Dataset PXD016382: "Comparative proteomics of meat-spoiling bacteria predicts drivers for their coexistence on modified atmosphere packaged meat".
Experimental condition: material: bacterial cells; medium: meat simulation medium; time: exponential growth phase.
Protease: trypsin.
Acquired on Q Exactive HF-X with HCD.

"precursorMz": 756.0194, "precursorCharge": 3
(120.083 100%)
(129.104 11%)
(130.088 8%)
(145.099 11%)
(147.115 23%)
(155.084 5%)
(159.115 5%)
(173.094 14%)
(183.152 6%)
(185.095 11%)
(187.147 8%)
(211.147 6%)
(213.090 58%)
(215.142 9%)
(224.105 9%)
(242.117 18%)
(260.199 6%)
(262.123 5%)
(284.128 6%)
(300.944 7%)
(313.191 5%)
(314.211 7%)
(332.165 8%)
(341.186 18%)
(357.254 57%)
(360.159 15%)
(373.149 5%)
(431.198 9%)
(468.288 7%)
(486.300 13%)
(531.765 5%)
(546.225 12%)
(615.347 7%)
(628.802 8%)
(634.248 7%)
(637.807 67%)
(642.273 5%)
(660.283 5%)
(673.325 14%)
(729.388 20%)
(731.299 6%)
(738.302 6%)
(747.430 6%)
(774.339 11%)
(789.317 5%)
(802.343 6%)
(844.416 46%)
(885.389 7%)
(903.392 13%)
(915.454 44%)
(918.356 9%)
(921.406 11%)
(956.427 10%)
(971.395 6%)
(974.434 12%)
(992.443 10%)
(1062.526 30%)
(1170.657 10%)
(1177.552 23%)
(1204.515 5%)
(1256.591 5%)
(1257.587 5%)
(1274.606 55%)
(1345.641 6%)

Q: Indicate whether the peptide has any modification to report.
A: No modifications to list.

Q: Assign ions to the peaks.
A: 147.115 [y1] | 260.199 [y2] | 357.254 [y3] | 486.300 [y4] | 615.347 [y5] | 729.388 [y6] | 844.416 [y7] | 915.454 [y8] | 1062.526 [y9] | 531.765 [y9++] | 1177.552 [y10] | 1274.606 [y11] | 637.807 [y11++] | 1345.641 [y12] | 673.325 [y12++] | 173.094 [b2] | 774.339 [b9] | 921.406 [b10] | 992.443 [b11] | 129.104 [y1-H2O] | 130.088 [y1-NH3] | 468.288 [y4-H2O] | 1256.591 [y11-H2O] | 1257.587 [y11-NH3] | 628.802 [y11-H2O++] | 155.084 [b2-H2O] | 242.117 [b3-H2O] | 341.186 [b4-H2O] | 903.392 [b10-H2O] | 974.434 [b11-H2O] | 145.099 [a2] | 183.152 [int. PL-CO] | 185.095 [int. PD-CO] | 211.147 [int. PL] | 213.090 [int. PD] | 262.123 [int. GGF] | 284.128 [int. APD] | 360.159 [int. PDF] | 431.198 [int. FAPD] | 546.225 [int. PDFAD] | 120.083 [imm(F)]

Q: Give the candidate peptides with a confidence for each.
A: ATSVGDEGGFAPDFADNEEPLK
Assignment confidence: 99%

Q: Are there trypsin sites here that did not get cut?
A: No site was missed.

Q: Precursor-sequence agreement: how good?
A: The theoretical value, m/z 756.0097, yields a relative error of +12.8 ppm.

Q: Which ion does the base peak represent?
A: m/z 120.083, ion imm(F), the immonium ion of phenylalanine.

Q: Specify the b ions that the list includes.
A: b2, b9, b10 and b11.